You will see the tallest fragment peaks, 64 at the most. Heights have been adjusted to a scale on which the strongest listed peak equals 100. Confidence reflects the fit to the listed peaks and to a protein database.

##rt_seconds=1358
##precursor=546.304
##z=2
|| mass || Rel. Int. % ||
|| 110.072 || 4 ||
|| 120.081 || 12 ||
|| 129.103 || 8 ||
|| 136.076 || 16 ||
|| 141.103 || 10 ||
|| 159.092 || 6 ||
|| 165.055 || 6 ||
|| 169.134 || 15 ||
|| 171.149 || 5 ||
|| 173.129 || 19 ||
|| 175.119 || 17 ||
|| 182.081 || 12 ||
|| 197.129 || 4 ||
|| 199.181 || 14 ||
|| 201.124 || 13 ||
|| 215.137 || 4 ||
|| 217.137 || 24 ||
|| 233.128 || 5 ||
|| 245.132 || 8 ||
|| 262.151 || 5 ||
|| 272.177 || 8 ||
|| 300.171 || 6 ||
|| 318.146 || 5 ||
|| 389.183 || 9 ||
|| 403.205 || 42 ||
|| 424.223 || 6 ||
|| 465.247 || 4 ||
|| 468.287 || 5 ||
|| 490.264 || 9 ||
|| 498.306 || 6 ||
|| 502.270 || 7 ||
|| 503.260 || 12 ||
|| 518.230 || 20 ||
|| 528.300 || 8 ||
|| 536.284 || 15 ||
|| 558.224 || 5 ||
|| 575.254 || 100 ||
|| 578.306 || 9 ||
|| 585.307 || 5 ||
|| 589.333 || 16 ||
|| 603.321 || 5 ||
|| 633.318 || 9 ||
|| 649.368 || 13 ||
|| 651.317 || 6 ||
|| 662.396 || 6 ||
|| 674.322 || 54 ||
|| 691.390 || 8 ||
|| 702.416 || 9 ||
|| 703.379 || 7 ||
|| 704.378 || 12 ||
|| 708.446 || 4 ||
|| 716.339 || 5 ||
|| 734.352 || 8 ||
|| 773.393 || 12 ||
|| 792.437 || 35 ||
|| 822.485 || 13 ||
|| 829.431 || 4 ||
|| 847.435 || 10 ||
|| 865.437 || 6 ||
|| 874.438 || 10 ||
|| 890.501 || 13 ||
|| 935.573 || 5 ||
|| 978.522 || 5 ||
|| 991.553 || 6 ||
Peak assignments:
120.081,imm F
159.092,imm W
175.119,y1
272.177,a2
300.171,b2
578.306,y4
691.390,y5
792.437,y6
978.522,y7
Proposed sequence: LWTLFQQR (confidence 90%)
Share of listed intensity explained: 14%; Bond coverage: 5 of 7; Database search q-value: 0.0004; Measured neutral mass: 1090.593 Da

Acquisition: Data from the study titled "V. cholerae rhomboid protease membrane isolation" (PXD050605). Source organism: Vibrio cholerae O1 biovar El Tor str. N16961. Cells lysed by French Press, membranes pelleted by ultracentrifugation, SDS-PAGE gel cut into 10 bands, in-gel trypsin digestion, nanoLC-MS/MS on Orbitrap Fusion Lumos, data-dependent acquisition. The sample: strain: N16961; material: membrane fraction; fraction: gel band 10. enzyme=trypsin. Acquired on Orbitrap Fusion Lumos.